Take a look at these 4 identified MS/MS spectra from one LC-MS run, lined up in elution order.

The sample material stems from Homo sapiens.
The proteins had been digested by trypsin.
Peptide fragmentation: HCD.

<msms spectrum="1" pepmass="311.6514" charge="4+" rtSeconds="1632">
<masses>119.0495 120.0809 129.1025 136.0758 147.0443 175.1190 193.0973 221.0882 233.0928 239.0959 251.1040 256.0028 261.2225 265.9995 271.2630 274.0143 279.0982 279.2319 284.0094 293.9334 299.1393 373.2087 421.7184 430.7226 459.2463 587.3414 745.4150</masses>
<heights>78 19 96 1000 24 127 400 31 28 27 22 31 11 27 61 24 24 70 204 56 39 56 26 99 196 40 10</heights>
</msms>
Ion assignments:
m/z 175.1190: y1
m/z 459.2463: y3
m/z 587.3414: y4
m/z 745.4150: y6
m/z 373.2087: y6++
m/z 430.7226: y7++
m/z 421.7184: y7-H2O++
m/z 193.0973: a2
m/z 251.1040: int. YN(+0.98)-CO
m/z 279.0982: int. YN(+0.98)
m/z 120.0809: immonium F
m/z 136.0758: immonium Y
Top candidate: GYYN(+0.98)GTKFHR (almost certain)
Cleavages seen: 5 of 9
Observed mass: 1242.576 Da
Stretches of unproven order: G1-Y3, G5-T6, F8-H9

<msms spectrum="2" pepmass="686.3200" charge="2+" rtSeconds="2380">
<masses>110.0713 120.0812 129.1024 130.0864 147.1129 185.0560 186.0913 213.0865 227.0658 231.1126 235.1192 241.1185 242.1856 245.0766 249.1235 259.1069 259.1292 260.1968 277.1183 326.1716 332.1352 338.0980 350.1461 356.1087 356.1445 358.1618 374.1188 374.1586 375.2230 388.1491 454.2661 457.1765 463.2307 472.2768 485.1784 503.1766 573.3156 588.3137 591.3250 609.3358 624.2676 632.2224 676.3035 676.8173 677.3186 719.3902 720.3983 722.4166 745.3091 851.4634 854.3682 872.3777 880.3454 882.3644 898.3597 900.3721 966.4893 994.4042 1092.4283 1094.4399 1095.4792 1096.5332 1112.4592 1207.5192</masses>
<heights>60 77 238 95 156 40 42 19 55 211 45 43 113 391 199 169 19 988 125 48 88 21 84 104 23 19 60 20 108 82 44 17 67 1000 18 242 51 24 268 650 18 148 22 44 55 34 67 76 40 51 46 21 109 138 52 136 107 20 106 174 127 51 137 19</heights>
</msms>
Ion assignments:
m/z 147.1129: y1
m/z 260.1968: y2
m/z 375.2230: y3
m/z 472.2768: y4
m/z 609.3358: y5
m/z 722.4166: y6
m/z 851.4634: y7
m/z 966.4893: y8
m/z 277.1183: b2
m/z 900.3721: b7
m/z 1112.4592: b9
m/z 129.1024: y1-H2O
m/z 130.0864: y1-NH3
m/z 242.1856: y2-H2O
m/z 454.2661: y4-H2O
m/z 591.3250: y5-H2O
m/z 259.1069: b2-H2O
m/z 388.1491: b3-H2O
m/z 503.1766: b4-H2O
m/z 632.2224: b5-H2O
m/z 745.3091: b6-H2O
m/z 882.3644: b7-H2O
m/z 1094.4399: b9-H2O
m/z 1207.5192: b10-H2O
m/z 249.1235: a2
m/z 872.3777: a7
m/z 677.3186: p-H2O++
m/z 213.0865: int. PD
m/z 227.0658: int. ED-H2O
m/z 235.1192: int. HP
m/z 245.0766: int. ED
m/z 326.1716: int. PDL
m/z 350.1461: int. HPD
m/z 356.1087: int. EDE-H2O
m/z 358.1618: int. DEL
m/z 374.1188: int. EDE
m/z 463.2307: int. LHPD
m/z 110.0713: immonium H
m/z 120.0812: immonium F
Top candidate: Q(+0.98)FEDELHPDLK (highly likely)
Cleavages seen: 9 of 10
Observed mass: 1370.625 Da
Stretches of unproven order: Q1-F2

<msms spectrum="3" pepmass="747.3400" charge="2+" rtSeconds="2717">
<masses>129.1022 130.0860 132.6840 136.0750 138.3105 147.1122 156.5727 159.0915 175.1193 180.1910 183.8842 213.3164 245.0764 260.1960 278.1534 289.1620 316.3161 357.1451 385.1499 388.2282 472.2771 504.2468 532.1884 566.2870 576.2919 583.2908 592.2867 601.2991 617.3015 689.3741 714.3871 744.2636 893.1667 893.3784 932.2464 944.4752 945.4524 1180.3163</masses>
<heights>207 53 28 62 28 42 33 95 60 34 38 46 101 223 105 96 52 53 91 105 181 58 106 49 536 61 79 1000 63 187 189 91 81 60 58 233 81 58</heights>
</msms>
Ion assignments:
m/z 147.1122: y1
m/z 278.1534: y2
m/z 504.2468: y4
m/z 601.2991: y5
m/z 714.3871: y6
m/z 944.4752: y8
m/z 893.3784: b7
m/z 129.1022: y1-H2O
m/z 130.0860: y1-NH3
m/z 583.2908: y5-H2O
m/z 385.1499: b3-H2O
m/z 532.1884: b4-H2O
m/z 159.0915: immonium W
Top candidate: ESWM(+15.99)TELPPEMK (almost certain)
Cleavages seen: 6 of 11
Observed mass: 1492.665 Da
Stretches of unproven order: E1-M4, T5-E6, P9-E10

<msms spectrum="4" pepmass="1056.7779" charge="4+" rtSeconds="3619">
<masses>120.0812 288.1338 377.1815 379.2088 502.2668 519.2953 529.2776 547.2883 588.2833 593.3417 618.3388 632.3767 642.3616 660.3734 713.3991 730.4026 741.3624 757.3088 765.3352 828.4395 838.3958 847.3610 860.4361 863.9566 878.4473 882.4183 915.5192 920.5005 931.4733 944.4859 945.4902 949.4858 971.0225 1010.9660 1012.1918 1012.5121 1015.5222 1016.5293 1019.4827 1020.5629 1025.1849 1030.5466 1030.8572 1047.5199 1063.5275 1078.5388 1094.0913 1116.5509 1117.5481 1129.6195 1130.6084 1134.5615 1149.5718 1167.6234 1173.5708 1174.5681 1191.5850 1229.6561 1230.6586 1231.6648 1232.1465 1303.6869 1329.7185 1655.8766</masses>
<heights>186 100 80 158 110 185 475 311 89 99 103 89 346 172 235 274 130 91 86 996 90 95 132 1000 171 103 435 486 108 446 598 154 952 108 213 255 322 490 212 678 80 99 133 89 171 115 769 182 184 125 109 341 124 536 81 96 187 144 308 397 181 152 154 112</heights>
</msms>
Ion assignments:
m/z 379.2088: y3
m/z 593.3417: y5
m/z 730.4026: y6
m/z 915.5192: y8
m/z 1030.5466: y9
m/z 1329.7185: y11
m/z 1655.8766: y14
m/z 828.4395: y14++
m/z 863.9566: y15++
m/z 920.5005: y16++
m/z 971.0225: y17++
m/z 1020.5629: y18++
m/z 1094.0913: y19++
m/z 1167.6234: y20++
m/z 1231.6648: y21++
m/z 1303.6869: y23++
m/z 1030.8572: y28+++
m/z 377.1815: b4
m/z 547.2883: b6
m/z 660.3734: b7
m/z 878.4473: b9
m/z 949.4858: b10
m/z 1063.5275: b11
m/z 1134.5615: b12
m/z 1191.5850: b13
m/z 288.1338: b3-H2O
m/z 529.2776: b6-H2O
m/z 642.3616: b7-H2O
m/z 713.3991: b8-H2O
m/z 860.4361: b9-H2O
m/z 931.4733: b10-H2O
m/z 1116.5509: b12-H2O
m/z 1117.5481: b12-NH3
m/z 1173.5708: b13-H2O
m/z 1174.5681: b13-NH3
m/z 519.2953: a6
m/z 632.3767: a7
m/z 741.3624: int. PTQWLD
m/z 120.0812: immonium F
Top candidate: FTGAGILAM(+15.99)ANAGPDTNGSQFFVTLAPTQWLDGKHTIFGR (almost certain)
Cleavages seen: 23 of 39
Observed mass: 4223.082 Da
Stretches of unproven order: F1-A4, G5-I6, A8-M9, P14-N17, G18-S19, P27-Q29, W30-L31, G33-K34, T36-I37, F38-R40